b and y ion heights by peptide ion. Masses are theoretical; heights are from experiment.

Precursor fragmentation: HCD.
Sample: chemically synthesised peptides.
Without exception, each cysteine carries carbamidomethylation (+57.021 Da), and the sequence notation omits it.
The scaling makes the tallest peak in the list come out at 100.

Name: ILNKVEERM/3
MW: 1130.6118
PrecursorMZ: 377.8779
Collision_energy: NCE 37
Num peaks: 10
150.058 3 y1+
227.175 2 b2+
306.159 16 y2+
396.208 10 y6++
435.202 45 y3+
453.229 3 y7++
564.245 76 y4+
663.313 100 y5+
791.408 30 y6+
905.451 10 y7+

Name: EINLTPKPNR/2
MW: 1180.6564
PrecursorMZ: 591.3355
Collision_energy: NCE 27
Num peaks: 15
175.119 4 y1+
243.134 7 b2+
306.185 2 y5++
356.709 5 y6++
357.177 23 b3+
386.215 14 y3+
413.251 3 y7++
470.261 39 b4+
514.310 3 y4+
526.814 8 y9++
571.309 12 b5+
611.362 100 y5+
712.410 34 y6+
825.494 9 y7+
939.537 16 y8+

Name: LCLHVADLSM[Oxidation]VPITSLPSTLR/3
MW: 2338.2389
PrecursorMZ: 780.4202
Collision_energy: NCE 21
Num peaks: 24
494.295 2 y9++
505.260 2 b9++
542.822 100 y10++
573.336 39 y5+
578.778 35 b10++
592.356 11 y11++
623.333 2 b5+
628.312 35 b11++
676.839 8 b12++
686.420 8 y6+
733.381 11 b13++
773.452 15 y7+
783.905 9 b14++
809.397 5 b7+
827.421 3 b15++
874.499 24 y8+
883.963 5 b16++
922.482 6 b8+
987.583 6 y9+
1009.514 3 b9+
1084.636 82 y10+
1156.549 12 b10+
1183.704 2 y11+
1255.617 39 b11+

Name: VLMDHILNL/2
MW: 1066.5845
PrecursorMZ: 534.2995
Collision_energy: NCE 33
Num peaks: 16
132.102 43 y1+
213.160 79 b2+
246.145 46 y2+
298.647 2 b5++
355.189 4 b6++
359.229 3 y3+
411.731 1 b7++
459.227 3 b4+
472.313 2 y4+
596.286 87 b5+
609.372 15 y5+
709.370 100 b6+
822.454 48 b7+
855.439 55 y7+
936.497 28 b8+
968.523 24 y8+

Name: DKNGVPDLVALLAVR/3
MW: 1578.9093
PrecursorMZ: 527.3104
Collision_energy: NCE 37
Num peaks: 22
175.119 17 y1+
244.129 3 b2+
274.187 8 y2+
286.200 2 y5++
345.224 36 y3+
358.172 1 b3+
363.674 2 b7++
415.194 2 b4+
420.217 4 b8++
458.309 59 y4+
469.751 1 b9++
514.262 19 b5+
571.393 48 y5+
611.315 2 b6+
642.430 100 y6+
726.342 25 b7+
741.498 19 y7+
839.426 28 b8+
854.582 3 y8+
938.494 4 b9+
969.609 2 y9+
1009.531 4 b10+

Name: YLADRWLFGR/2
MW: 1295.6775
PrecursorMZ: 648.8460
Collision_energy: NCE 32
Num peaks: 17
175.119 29 y1+
232.140 9 y2+
277.155 23 b2+
348.192 3 b3+
379.209 11 y3+
417.740 100 y6++
463.219 1 b4+
475.254 5 y7++
492.293 10 y4+
510.772 7 y8++
567.314 6 y9++
619.320 11 b5+
678.372 21 y5+
805.399 5 b6+
918.483 12 b7+
1065.552 10 b8+
1122.573 13 b9+

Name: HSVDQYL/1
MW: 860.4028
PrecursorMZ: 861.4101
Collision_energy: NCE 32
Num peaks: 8
132.102 2 y1+
225.098 100 b2+
295.165 6 y2+
324.167 38 b3+
439.194 75 b4+
567.252 58 b5+
637.319 2 y5+
730.315 46 b6+

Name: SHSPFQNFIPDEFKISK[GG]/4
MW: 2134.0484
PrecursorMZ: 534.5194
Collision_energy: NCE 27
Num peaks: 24
225.098 4 b2+
261.156 8 y1+
278.629 1 b5++
312.130 4 b3+
342.659 4 b6++
348.188 8 y2+
359.857 5 y8+++
399.680 8 b7++
409.183 2 b4+
461.272 3 y3+
473.214 11 b8++
529.756 1 b9++
539.282 100 y8++
556.251 13 b5+
589.367 3 y4+
595.824 16 y9++
684.310 8 b6+
736.435 6 y5+
798.353 15 b7+
865.478 7 y6+
945.421 16 b8+
980.505 9 y7+
1058.505 2 b9+
1077.557 13 y8+